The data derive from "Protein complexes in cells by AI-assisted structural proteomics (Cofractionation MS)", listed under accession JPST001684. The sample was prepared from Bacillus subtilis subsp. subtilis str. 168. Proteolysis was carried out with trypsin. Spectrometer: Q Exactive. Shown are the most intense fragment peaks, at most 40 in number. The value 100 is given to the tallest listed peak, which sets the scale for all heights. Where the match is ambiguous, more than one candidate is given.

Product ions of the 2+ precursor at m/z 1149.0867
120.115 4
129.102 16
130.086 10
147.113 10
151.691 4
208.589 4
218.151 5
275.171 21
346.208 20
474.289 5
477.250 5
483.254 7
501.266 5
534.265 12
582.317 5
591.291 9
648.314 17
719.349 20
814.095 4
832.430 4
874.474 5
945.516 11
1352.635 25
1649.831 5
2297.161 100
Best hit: GFIRAETVAYEDLLAGGGMAGAK
Confidence in the match: confident
PTMs: none | Error: +2.9 ppm | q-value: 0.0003 | Source protein: Ribosome-binding ATPase YchF (ychF, P37518) | Species: Bacillus subtilis | Neutral mass: 2296.159 Da
Peaks accounted for: prec = 2297.16 | b12 = 1352.64 | y3 = 275.17 | y9 = 719.35 | y4 = 346.21 | y8 = 648.31 | y1-H2O = 129.10 | y6 = 534.27 | b9 = 945.52 | y1 = 147.11 | y1-NH3 = 130.09 | y7 = 591.29 | b4 = 474.29 | b15 = 1649.83 | y2 = 218.15 | b8 = 874.47 | y5 = 477.25 | y10 = 832.43